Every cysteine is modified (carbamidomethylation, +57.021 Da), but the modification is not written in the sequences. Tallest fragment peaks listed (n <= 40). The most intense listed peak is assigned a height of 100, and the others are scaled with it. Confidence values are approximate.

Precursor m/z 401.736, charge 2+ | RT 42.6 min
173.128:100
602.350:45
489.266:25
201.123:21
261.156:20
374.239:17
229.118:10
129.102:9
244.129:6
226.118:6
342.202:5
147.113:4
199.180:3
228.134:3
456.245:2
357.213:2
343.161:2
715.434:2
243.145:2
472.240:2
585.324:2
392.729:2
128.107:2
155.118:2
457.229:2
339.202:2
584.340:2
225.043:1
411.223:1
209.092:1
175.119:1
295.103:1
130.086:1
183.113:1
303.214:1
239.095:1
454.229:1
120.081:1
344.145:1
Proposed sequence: SLIDLNK - 98%
Bonds covered: 6 of 6
Measured neutral mass: 801.457 Da
Residues the ladder does not order: none
Peak labels:
147.113: y1
261.156: y2
374.239: y3
489.266: y4
602.350: y5
715.434: y6
201.123: b2
129.102: y1-H2O
130.086: y1-NH3
243.145: y2-H2O
244.129: y2-NH3
357.213: y3-NH3
472.240: y4-NH3
584.340: y5-H2O
585.324: y5-NH3
183.113: b2-H2O
411.223: b4-H2O
173.128: a2
392.729: precursor-H2O++
228.134: LN internal
229.118: ID internal
342.202: LID internal
343.161: DLN internal
456.245: IDLN internal

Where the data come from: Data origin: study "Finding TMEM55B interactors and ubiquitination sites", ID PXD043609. The sample analysed here came from Homo sapiens. Proteins were cut into peptides with trypsin. Mass spectrometer: Orbitrap Fusion Lumos. Fragmentation method: HCD.